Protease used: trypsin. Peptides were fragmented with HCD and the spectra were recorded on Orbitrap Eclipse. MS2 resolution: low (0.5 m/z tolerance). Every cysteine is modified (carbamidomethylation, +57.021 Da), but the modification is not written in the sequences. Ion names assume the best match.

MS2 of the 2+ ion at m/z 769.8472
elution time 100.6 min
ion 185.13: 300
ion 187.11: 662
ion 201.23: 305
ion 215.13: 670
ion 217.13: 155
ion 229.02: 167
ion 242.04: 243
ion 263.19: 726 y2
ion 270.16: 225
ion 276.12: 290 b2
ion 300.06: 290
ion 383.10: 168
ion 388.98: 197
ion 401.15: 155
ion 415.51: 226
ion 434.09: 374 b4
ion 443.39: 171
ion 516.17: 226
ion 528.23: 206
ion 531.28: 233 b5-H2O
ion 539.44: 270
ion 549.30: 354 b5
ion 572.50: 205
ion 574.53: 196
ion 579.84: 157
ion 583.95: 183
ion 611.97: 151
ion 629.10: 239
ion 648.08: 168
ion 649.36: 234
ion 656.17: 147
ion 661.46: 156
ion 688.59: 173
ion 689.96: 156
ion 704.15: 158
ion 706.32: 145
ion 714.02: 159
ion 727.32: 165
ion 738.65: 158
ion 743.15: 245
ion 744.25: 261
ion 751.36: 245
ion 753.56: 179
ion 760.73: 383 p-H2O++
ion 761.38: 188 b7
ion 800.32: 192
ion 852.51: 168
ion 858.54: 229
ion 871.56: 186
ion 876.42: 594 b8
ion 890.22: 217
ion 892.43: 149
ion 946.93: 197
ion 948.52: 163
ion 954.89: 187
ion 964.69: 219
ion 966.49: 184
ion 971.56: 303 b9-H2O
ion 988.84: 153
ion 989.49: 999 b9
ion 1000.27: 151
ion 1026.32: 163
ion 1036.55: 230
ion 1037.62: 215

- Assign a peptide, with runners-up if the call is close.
  DCGTDVLDLWTLM
Confidence in the match: high
Also possible: none

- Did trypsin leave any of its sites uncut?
  It has none.

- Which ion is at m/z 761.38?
  You are looking at b7 at m/z 761.38, which corresponds to the first 7 residues (DCGTDVL), charge 1+.

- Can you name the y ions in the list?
  y2.

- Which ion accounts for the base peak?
  The ion observed at m/z 989.49 is b9. It represents the first 9 residues (DCGTDVLDL), charge 1+.